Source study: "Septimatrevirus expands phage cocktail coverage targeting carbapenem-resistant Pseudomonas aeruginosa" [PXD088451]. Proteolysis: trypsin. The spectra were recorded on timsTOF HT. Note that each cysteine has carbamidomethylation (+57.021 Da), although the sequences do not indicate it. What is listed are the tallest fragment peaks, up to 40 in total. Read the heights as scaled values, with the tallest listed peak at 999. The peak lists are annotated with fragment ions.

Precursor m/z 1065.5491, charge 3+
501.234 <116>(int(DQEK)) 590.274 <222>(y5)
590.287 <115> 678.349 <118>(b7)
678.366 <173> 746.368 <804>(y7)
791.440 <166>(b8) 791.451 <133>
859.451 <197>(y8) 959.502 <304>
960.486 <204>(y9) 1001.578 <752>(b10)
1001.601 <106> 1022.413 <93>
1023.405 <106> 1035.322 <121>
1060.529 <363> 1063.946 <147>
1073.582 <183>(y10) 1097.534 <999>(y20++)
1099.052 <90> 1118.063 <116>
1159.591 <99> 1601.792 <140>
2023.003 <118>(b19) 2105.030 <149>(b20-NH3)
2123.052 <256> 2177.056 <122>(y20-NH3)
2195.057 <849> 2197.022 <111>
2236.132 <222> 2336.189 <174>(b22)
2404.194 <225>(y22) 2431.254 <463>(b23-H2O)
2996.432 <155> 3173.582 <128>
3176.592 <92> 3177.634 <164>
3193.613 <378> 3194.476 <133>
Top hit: GQPAPLNLPIPPYTFDADDVITIGVDQEKA [probable]
Modified residues: none; Formula: C145H224N34O47; Precursor mass error: +2.2 ppm; Matched intensity: 52%; Cleavages seen: 9 of 29; Order taken from the database: G1-N7, P9-I10, P11-D19, G24-V25, D26-A30